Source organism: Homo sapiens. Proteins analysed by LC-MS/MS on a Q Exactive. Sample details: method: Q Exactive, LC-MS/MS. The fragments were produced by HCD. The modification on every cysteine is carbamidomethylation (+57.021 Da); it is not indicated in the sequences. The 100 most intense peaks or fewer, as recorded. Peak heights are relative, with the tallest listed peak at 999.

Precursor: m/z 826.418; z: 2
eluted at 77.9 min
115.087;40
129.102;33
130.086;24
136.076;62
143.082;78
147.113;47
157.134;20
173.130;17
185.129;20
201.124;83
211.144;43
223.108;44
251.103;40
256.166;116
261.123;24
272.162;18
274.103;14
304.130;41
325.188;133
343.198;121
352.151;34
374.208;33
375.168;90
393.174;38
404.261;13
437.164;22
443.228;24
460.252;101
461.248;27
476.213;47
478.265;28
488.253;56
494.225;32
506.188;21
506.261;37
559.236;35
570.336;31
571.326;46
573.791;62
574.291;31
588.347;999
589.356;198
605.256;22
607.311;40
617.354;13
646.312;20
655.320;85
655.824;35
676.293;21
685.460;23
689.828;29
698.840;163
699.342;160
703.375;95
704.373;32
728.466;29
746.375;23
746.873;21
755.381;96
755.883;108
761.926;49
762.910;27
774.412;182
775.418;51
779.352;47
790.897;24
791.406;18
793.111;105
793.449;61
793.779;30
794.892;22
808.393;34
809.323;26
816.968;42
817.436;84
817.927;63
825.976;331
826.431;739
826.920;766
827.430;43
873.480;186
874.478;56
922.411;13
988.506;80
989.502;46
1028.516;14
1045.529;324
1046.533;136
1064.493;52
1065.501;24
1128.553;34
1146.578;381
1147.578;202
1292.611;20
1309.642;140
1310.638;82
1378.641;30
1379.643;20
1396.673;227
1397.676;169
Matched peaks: y5 588.347; y11 1146.578; y10 1045.529; y13 1396.673; y11 iso1 1147.578; y5 iso1 589.356; y8 873.480; y7 774.412; y13 iso1 1397.676; y13(2+) 698.840; y13(2+) iso1 699.342; y12 1309.642; y10 iso1 1046.533; b4-H2O 325.188; b4 343.198; b3 256.166; y14(2+) iso1 755.883; y14(2+) 755.381; y6 703.375; y12(2+) 655.320; IS internal 201.124; y12 iso1 1310.638; y9 988.506; b2 143.082; imm. Y 136.076; y11(2+) 573.791; y8 iso1 874.478; b5-H2O 488.253; b11 1064.493; y7 iso1 775.418; y1 147.113; b8 779.352; y9 iso1 989.502; y5-NH3 571.326; SY-CO internal 223.108; SY internal 251.103; b6 607.311; a2 115.087; b5 506.261; y12(2+) iso1 655.824; SYT internal 352.151; y1-H2O 129.102; y6 iso1 704.373; y5-H2O 570.336; y11(2+) iso1 574.291; y13-H2O(2+) 689.828; a5 478.265; b11 iso1 1065.501; y1-NH3 130.086; y15(2+) 790.897; y14-H2O(2+) 746.375; YTGD internal 437.164; y14-H2O(2+) iso1 746.873; y12-NH3 1292.611; AI-CO internal 157.134; AI internal 185.129; AIS internal 272.162; y15(2+) iso1 791.406; IS-CO internal 173.130; TGD internal 274.103; y3 404.261
Rank 1: AAISYTGDVADPSRTK, probability 99%
PTMs: none; Calculated monoisotopic mass: 1650.8213 Da; Source protein: Pyruvate carboxylase, mitochondrial (PC, P11498); Residues: 702-717; Species: Homo sapiens